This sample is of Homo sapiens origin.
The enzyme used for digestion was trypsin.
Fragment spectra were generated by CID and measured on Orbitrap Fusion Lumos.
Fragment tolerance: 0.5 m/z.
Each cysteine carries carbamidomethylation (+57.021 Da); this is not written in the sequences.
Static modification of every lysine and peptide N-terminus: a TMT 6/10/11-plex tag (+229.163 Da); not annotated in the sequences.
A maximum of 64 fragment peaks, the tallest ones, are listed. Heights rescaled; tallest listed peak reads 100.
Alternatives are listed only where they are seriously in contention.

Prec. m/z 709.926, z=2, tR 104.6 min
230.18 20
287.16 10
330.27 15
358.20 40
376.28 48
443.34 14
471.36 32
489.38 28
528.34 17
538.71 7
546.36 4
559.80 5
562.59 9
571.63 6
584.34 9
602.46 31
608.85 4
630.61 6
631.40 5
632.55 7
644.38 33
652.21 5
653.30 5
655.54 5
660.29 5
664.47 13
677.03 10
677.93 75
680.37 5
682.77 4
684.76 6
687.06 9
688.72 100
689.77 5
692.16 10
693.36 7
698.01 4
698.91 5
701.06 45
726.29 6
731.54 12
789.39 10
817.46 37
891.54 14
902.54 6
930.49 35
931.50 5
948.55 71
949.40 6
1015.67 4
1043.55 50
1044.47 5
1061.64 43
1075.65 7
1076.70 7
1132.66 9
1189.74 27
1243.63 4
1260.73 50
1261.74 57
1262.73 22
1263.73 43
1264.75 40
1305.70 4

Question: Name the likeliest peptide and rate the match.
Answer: GAIGCELLK
Certainty: 99%

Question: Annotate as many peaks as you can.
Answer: y1 at 376.28 | y2 at 489.38 | y3 at 602.46 | y4 at 731.54 | y5 at 891.54 | y6 at 948.55 | y7 at 1061.64 | y8 at 1132.66 | b1 at 287.16 | b2 at 358.20 | b3 at 471.36 | b4 at 528.34 | b6 at 817.46 | b7 at 930.49 | b8 at 1043.55 | a2 at 330.27 | a3 at 443.34 | a5 at 660.29 | a6 at 789.39 | a7 at 902.54 | a8 at 1015.67 | parent-H2O 2+ at 701.06 | y6 13C at 949.40 | b8 13C at 1044.47